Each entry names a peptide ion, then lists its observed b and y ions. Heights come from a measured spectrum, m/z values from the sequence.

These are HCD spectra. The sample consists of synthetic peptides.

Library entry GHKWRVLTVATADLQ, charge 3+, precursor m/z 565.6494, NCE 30
147.076; 100.0 "y1"
195.088; 27.4 "b2"
260.160; 15.4 "y2"
323.183; 3.2 "b3"
439.261; 2.6 "b7^2+"
489.785; 4.2 "b8^2+"
509.262; 2.1 "b4"
539.319; 19.5 "b9^2+"
574.838; 36.7 "b10^2+"
625.362; 25.0 "b11^2+"
660.880; 13.5 "b12^2+"
665.363; 1.4 "b5"
718.394; 98.3 "b13^2+"
764.431; 1.2 "b6"
774.936; 23.1 "b14^2+"
877.516; 5.7 "b7"
978.563; 2.5 "b8"
1077.632; 4.4 "b9"
1148.669; 2.9 "b10"
1435.781; 6.0 "b13"

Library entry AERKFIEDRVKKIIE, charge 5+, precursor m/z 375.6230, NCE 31
148.060; 100.0 "y1"
201.087; 5.1 "b2"
316.679; 23.1 "b5^2+"
357.188; 4.4 "b3"
382.540; 5.5 "b9^3+"
458.261; 6.7 "b11^3+"
463.942; 3.5 "y11^3+"
485.283; 22.6 "b4"
500.811; 2.3 "y8^2+"
500.960; 23.6 "b12^3+"
538.654; 19.5 "b13^3+"
573.307; 6.6 "b9^2+"
632.352; 9.8 "b5"
686.888; 15.9 "b11^2+"
695.409; 6.7 "y11^2+"
750.936; 14.9 "b12^2+"
874.478; 2.6 "b7"

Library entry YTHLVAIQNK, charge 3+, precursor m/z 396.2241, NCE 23
147.113; 5.9 "y1"
195.111; 1.9 "y3^2+"
201.592; 1.2 "b3^2+"
251.653; 15.3 "y4^2+"
258.134; 6.9 "b4^2+"
261.156; 24.5 "y2"
265.118; 1.0 "b2"
287.171; 6.7 "y5^2+"
307.668; 10.3 "b5^2+"
336.706; 2.5 "y6^2+"
343.187; 5.3 "b6^2+"
389.214; 50.2 "y3"
399.729; 1.3 "b7^2+"
402.177; 38.2 "b3"
461.777; 15.5 "y8^2+"
463.758; 0.6 "b8^2+"
502.298; 55.4 "y4"
512.301; 83.8 "y9^2+"
515.261; 42.7 "b4"
573.336; 100.0 "y5"
614.330; 22.5 "b5"
672.404; 18.2 "y6"
685.367; 49.5 "b6"
785.488; 16.7 "y7"
798.451; 4.6 "b7"

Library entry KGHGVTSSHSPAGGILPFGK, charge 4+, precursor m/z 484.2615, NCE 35
147.113; 42.7 "y1"
186.124; 15.9 "b2"
204.134; 54.1 "y2"
224.631; 20.9 "y4^2+"
252.133; 4.3 "b8^3+"
281.173; 5.4 "y5^2+"
323.183; 4.7 "b3"
351.203; 43.3 "y3"
380.204; 8.4 "b4"
446.225; 12.0 "b9^2+"
448.255; 100.0 "y4"
479.272; 5.1 "b5"
489.741; 36.4 "b10^2+"
538.268; 15.9 "b11^2+"
561.340; 17.5 "y5"
573.786; 14.8 "b12^2+"
602.297; 13.9 "b13^2+"
630.808; 36.1 "b14^2+"
687.350; 6.4 "b15^2+"
754.384; 6.2 "b8"
788.466; 8.0 "y8"
891.443; 5.4 "b9"
978.475; 15.7 "b10"

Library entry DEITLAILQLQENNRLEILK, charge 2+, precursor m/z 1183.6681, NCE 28
245.077; 11.1 "b2"
358.161; 17.2 "b3"
459.209; 29.7 "b4"
572.293; 23.4 "b5"
643.330; 100.0 "b6"
749.423; 6.8 "y12^2+"
756.414; 67.8 "b7"
805.965; 16.1 "y13^2+"
862.507; 13.9 "y14^2+"
869.498; 28.4 "b8"
885.552; 10.1 "y7"
898.025; 13.1 "y15^2+"
954.568; 15.6 "y16^2+"
997.556; 17.8 "b9"
999.595; 26.4 "y8"
1005.091; 18.6 "y17^2+"
1110.641; 16.5 "b10"
1126.155; 13.9 "y19^2+"
1128.637; 41.3 "y9"
1256.696; 69.8 "y10"
1369.780; 56.5 "y11"
1497.838; 51.3 "y12"
1610.922; 56.7 "y13"
1724.006; 23.8 "y14"

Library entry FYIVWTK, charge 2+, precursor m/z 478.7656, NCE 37
147.113; 29.4 "y1"
248.160; 86.9 "y2"
311.139; 28.3 "b2"
424.223; 2.1 "b3"
434.240; 100.0 "y3"
533.308; 47.0 "y4"
646.392; 45.3 "y5"
809.456; 12.4 "y6"